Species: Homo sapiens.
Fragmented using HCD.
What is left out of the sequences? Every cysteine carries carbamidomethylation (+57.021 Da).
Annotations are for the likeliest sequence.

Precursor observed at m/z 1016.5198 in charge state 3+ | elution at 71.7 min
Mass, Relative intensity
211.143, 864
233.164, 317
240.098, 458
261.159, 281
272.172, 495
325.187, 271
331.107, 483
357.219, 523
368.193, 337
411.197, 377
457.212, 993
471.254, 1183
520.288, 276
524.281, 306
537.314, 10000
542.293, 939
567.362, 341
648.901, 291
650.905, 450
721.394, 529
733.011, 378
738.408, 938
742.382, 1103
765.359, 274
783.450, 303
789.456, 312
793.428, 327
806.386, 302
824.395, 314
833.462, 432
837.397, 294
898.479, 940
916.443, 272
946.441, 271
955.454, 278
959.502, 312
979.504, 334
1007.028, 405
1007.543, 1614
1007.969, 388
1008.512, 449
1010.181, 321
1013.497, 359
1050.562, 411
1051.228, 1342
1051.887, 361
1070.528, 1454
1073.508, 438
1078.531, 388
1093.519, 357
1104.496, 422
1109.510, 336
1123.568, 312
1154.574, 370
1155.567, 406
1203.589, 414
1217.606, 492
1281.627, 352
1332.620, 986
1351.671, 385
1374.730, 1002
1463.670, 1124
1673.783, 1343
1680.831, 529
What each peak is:
272.172,y2 +PR
537.314,y5 +PPA
783.450,y7 +FV
898.479,y8 +D
1013.497,y9 +N[Deamidated]
1070.528,y10 +G
1217.606,y11 +F
1332.620,y12 +D
1463.670,y13 +M
1673.783,y15 +PL
837.397,y15^2
1155.567,y23^2
471.254,b6
542.293,b7 +A
738.408,b9 +PV
1007.543,b12 +PTA
1374.730,b17
520.288,y5-NH3
524.281,b7-H2O
211.143,internal PL
368.193,internal PAAGA
457.212,internal PLMD
Best match: AAGLSAAPVPTAPAAGAPLMDFGN[Deamidated]DFVPPAPR
Match probability: 90%
PTMs: deamidation on N24
Formula: C138H211N35O41S
Calculated monoisotopic mass: 3046.5222 Da
Residues the ladder does not order: A1-A6, P8-V9, P10-A12, P13-A17, P18-L19, F26-V27, P28-A30, P31-R32